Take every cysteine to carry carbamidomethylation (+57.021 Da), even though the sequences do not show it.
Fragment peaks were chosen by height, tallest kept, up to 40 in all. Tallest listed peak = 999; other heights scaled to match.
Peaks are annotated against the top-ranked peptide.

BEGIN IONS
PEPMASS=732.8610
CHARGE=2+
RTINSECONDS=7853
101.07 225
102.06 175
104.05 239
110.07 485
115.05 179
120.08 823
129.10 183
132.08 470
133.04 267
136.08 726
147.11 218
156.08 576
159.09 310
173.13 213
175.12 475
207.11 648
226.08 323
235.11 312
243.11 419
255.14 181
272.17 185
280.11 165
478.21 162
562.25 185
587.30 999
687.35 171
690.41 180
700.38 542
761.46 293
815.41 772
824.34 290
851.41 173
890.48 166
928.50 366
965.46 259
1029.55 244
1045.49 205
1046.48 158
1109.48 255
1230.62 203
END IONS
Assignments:
y1 +R	175.12
y2 +P	272.17
y5 +PMS	587.30
y6 +L	700.38
y7 +D	815.41
y8 +I	928.50
y9 +T	1029.55
y11 +SN	1230.62
b2 +SF	235.11
y2-NH3	255.14
a2	207.11
M immonium	104.05
F immonium	120.08
Top hit: SFSNTIDLPMSPR, probability 0.99
Formula: C63H101N17O21S; Monoisotopic mass: 1463.7079 Da; Mass error: -0.3 ppm; Cleavages seen: 8 of 12; From protein: Signal transducer and activator of transcription 3 (STAT3, Q6DV79); Location: 718-730; Measured neutral mass: 1463.707 Da; Cleavage: one end was not made by the enzyme

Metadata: Experimental condition: organism: Gallus gallus; fraction: high-pH fraction 7. Digestion was done with trypsin. For these measurements the instrument was Q Exactive and fragmentation was done by HCD.